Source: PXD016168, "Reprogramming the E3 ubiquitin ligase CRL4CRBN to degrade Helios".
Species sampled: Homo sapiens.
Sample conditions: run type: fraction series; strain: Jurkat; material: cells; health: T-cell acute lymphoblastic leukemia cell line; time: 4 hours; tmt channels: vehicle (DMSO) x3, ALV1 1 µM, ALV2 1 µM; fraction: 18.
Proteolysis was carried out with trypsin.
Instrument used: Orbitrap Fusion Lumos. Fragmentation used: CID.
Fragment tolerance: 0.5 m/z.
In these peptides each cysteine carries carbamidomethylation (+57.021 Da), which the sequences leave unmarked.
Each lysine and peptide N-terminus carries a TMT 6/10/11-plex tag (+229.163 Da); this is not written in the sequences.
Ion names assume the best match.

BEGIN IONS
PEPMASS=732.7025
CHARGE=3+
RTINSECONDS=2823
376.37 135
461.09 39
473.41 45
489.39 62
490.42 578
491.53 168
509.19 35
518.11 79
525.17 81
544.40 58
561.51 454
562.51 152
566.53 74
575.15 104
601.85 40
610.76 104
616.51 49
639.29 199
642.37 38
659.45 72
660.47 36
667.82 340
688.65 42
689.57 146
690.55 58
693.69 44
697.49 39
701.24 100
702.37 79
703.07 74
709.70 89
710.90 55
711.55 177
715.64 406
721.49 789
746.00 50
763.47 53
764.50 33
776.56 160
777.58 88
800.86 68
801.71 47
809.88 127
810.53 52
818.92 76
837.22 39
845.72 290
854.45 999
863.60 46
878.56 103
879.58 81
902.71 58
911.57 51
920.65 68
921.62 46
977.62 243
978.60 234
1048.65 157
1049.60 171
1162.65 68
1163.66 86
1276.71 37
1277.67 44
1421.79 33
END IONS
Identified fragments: 376.37 [y(1)], 473.41 [y(2)-17], 490.42 [y(2)], 491.53 [y(2)+i], 518.11 [y(8)^2], 525.17 [b(7)^2], 561.51 [y(3)], 562.51 [y(3)+i], 575.15 [y(9)^2], 610.76 [y(10)^2], 616.51 [b(3)], 639.29 [b(9)^2], 689.57 [y(4)], 690.55 [y(4)+i], 763.47 [b(4)], 764.50 [b(4)+i], 776.56 [y(5)], 777.58 [y(5)+i], 863.60 [y(6)], 878.56 [b(5)], 920.65 [y(7)], 921.62 [y(7)+i], 977.62 [b(6)], 1048.65 [b(7)], 1162.65 [b(8)], 1276.71 [b(9)]
First choice: QEEFDVANNGSSQANK
Reliability: very strong, 99%
Molecular formula: C86[13C]8H148N24[15N]2O34
Calculated monoisotopic mass: 2195.0860 Da
Error: -0.2 ppm
Share of listed intensity explained: 40%
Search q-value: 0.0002
Taxon: Homo sapiens